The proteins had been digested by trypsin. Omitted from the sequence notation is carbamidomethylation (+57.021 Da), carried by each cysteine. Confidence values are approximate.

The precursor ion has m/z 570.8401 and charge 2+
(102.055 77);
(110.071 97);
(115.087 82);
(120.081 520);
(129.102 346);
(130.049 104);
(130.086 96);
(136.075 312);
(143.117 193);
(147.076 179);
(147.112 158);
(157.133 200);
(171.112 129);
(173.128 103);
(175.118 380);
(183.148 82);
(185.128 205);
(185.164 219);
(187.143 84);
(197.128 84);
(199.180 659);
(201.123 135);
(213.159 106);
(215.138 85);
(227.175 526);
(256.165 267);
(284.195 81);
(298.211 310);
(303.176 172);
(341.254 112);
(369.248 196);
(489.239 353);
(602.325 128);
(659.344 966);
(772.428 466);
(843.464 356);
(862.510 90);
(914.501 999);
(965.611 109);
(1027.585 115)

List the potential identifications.
ILAALGIGEAGR (confident, 99%)

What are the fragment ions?
175.118 y1, 303.176 y3, 489.239 y5, 602.325 y6, 659.344 y7, 772.428 y8, 843.464 y9, 914.501 y10, 1027.585 y11, 227.175 b2, 298.211 b3, 369.248 b4, 199.180 a2, 341.254 a4, 143.117 internal-LG-CO, 157.133 internal-LA-CO, 171.112 internal-LG, 185.128 internal-LA, 256.165 internal-LAA, 284.195 internal-LGI, 102.055 Imm-E

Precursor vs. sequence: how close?
Calculated m/z 570.8404 implies an error of -0.5 ppm.